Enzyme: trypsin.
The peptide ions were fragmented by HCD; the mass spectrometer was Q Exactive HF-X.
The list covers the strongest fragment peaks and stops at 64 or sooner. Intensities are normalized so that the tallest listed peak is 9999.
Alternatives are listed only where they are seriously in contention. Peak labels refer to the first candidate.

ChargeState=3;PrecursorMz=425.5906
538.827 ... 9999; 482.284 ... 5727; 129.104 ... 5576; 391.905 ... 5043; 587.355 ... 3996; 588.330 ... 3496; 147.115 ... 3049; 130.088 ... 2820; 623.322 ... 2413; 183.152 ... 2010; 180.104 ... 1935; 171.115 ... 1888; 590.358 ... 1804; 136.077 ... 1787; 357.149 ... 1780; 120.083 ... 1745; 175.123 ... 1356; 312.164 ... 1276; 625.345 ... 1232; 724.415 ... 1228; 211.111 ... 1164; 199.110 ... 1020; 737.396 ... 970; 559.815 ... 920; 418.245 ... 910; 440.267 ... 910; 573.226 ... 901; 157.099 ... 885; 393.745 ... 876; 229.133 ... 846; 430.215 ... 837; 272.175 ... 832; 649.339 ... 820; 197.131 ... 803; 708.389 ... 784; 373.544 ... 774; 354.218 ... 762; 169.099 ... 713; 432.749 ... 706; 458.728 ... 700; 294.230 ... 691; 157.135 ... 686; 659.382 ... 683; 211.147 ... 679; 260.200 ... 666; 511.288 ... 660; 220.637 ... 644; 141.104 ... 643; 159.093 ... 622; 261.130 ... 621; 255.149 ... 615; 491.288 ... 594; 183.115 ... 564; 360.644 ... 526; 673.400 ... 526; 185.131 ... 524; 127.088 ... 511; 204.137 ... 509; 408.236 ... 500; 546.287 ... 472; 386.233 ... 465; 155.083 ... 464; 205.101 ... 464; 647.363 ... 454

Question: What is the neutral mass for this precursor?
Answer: By the relation M = (m/z − 1.00728) × 3, M is 1273.750 Da.

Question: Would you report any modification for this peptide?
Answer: Nope.

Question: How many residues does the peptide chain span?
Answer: 12 residues.

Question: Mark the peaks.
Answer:
mz,ion
171.115,a2+
175.123,y1+
199.110,b2+
220.637,y4++
255.149,y2-NH3+
272.175,y2+
391.905,y11+++
418.245,b8++
432.749,y8++
440.267,y4+
482.284,y9++
538.827,y10++
587.355,y11++
708.389,y7+

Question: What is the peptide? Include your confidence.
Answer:
1. TPLVRPGNPAPR - confident, 99%